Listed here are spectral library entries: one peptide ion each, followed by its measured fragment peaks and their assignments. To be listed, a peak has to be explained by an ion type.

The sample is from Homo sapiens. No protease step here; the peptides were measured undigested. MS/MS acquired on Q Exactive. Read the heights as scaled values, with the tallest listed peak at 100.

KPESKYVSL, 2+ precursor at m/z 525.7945
132.102|3.9% y1
136.076|1.8% imm. Y
219.134|13.3% y2
226.155|2.6% b2
460.247|5.8% b8++
517.280|7.1% precursor-NH3++
570.326|3.8% b5
605.291|5.6% int PESKY
696.393|4.3% y6
704.360|14.1% int PESKYV
715.377|4.8% b6-H2O
804.456|14.6% a7
814.451|1.9% b7-H2O
815.434|1.5% b7-NH3
825.434|4.5% y7
832.455|18.8% b7
891.494|8.0% a8
901.477|4.5% b8-H2O
904.470|3.5% y8-H2O
919.495|1.6% b8
922.488|38.8% y8
1050.587|100.0% precursor
Match probability: 99%

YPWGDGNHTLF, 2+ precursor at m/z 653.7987
136.076|50.4% imm. Y
166.086|17.6% y1
279.171|19.0% y2
410.177|12.2% int GNHT
447.204|18.9% b3
517.279|11.9% y4
619.244|11.9% b5
688.341|19.0% y6
773.291|10.9% b7-NH3
790.312|34.8% b7
842.381|31.9% y8-H2O
843.375|14.2% y8-NH3
860.387|85.6% y8
927.371|68.3% b8
1010.415|100.0% b9-H2O
1028.412|78.3% b9
1141.504|54.2% b10
Match probability: 95%
Competing matches: PYWGDGNHTLF, probability 5%

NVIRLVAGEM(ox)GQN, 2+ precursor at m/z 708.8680
186.124|16.8% a2
214.120|28.2% b2
243.109|13.4% y2-H2O
261.118|13.7% y2
333.124|21.0% int M(ox)GQ
334.107|17.0% int GEM(ox)
465.175|19.7% y4
695.452|87.2% b6
766.491|100.0% b7
823.516|20.2% b8
952.561|96.4% b9
1099.597|32.3% b10
1156.616|26.0% b11
Match probability: 99%

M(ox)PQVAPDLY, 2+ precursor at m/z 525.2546
136.076|65.5% imm. Y
181.097|2.8% b2-CH4SO
182.081|85.5% y1
200.140|2.0% int QV-CO
213.087|20.5% int PD
226.119|7.7% int PQ
228.134|3.8% int QV
245.095|9.3% b2
284.123|3.6% int APD
295.166|10.8% y2
309.157|3.4% b3-CH4SO
325.186|9.2% int PQV
326.170|12.6% int PDL
355.143|9.9% b3-H2O
373.153|18.9% b3
396.224|9.7% int PQVA
408.224|6.0% b4-CH4SO
444.230|14.1% a4
454.212|7.9% b4-H2O
472.222|38.0% b4
479.262|24.1% b5-CH4SO
489.236|5.0% y4-H2O
507.246|3.7% y4
515.268|6.7% a5
543.260|100.0% b5
608.304|2.8% int PQVAPD
691.344|15.9% b7-CH4SO
737.325|11.3% b7-H2O
755.338|61.9% b7
804.422|13.7% b8-CH4SO
840.424|5.2% a8
850.415|2.5% b8-H2O
868.420|16.6% b8
Match probability: 99%

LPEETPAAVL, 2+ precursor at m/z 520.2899
132.102|41.7% y1
231.170|16.8% y2
240.134|12.5% int PAA
339.203|5.4% int PAAV
356.145|15.7% int PEE
457.193|34.3% int PEET
469.230|7.1% b4
542.282|7.8% a5
552.265|10.0% b5-H2O
570.277|33.8% b5
625.285|6.7% int PEETPA
667.334|11.0% b6
710.369|5.1% a7
720.357|5.6% b7-H2O
738.366|63.4% b7
781.410|24.0% a8
791.392|36.4% b8-H2O
809.405|100.0% b8
890.459|6.0% b9-H2O
908.468|8.4% b9
Match probability: 99%